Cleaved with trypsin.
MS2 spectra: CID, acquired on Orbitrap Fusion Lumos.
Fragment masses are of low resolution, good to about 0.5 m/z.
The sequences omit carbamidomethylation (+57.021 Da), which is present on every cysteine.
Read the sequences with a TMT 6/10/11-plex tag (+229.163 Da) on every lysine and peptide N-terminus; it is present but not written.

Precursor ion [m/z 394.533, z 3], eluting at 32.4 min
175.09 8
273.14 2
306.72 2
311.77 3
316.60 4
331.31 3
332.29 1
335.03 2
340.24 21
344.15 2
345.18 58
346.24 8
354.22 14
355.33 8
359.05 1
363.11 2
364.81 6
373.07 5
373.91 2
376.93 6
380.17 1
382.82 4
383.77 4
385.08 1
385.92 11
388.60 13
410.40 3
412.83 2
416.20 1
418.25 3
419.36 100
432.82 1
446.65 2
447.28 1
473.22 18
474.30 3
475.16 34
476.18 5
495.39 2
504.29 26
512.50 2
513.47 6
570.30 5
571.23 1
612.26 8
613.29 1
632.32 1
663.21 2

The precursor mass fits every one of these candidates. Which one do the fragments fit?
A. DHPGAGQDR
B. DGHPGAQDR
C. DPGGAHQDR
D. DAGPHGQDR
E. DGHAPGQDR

DAGPHGQDR, labeled D.

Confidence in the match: 99%
Annotated peaks:
  419.36 y8(2+)
  345.18 b1
  475.16 y4
  504.29 b8(2+)
  473.22 b3
  354.22 b5(2+)
  388.60 precursor-18(3+)
  175.09 y1
  612.26 y5
  476.18 y4 13C
  570.30 b4
  382.82 b6(2+)
  418.25 y3
  474.30 b3 13C
  306.72 y5(2+)
  613.29 y5 13C
  571.23 b4 13C